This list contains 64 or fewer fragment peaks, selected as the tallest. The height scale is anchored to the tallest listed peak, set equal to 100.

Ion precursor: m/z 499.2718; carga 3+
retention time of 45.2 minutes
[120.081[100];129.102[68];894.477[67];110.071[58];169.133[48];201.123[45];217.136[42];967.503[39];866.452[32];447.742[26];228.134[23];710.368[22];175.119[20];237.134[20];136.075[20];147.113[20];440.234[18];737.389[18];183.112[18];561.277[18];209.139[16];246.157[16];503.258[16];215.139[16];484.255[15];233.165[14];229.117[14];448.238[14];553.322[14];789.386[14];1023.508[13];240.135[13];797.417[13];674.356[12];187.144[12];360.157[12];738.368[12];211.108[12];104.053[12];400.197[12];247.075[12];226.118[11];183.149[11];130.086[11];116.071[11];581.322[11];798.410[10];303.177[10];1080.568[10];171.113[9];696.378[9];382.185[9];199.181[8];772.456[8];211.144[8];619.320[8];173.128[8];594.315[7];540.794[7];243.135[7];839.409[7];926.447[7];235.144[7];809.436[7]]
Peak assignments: 147.113 y1; 581.322 y4; 710.368 y5; 809.436 y6; 866.452 y7; 967.503 y8; 484.255 y8^2; 540.794 y9^2; 228.134 b2; 129.102 y1-18; 130.086 y1-17; 211.108 b2-17; 360.157 int VEM; 104.053 immonium M; 120.081 immonium F
Plausible peptides:
1) LNSTITGVEMFRK (99%)
Cleavages seen: 8 of 12
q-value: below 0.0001
Protein: Elongation factor Tu (tuf, A0A1H4J9K4)
Observed mass: 1494.794 Da
Order taken from the database: L1-N2, S3-T4, M10-R12
Another precursor seems to contribute: HVYVQKPLTHDIWEAR (4+), giving 175.119 y1; 237.134 b2; 246.157 y2; 400.197 b3; 561.277 y4; 789.386 y6; 926.447 y7

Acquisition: Biological source: Maribacter sp. MAR_2009_72. Experimental condition: strain: MAR_2009_72 (DSM 29384); material: cells; medium: HaHa_100V with 0.3 g/L casamino acids; treatment: galactose; dose: 2 g/L; time: harvest at OD600 0.25. The protease used was trypsin. Which instrument and fragmentation? Q Exactive HF and HCD.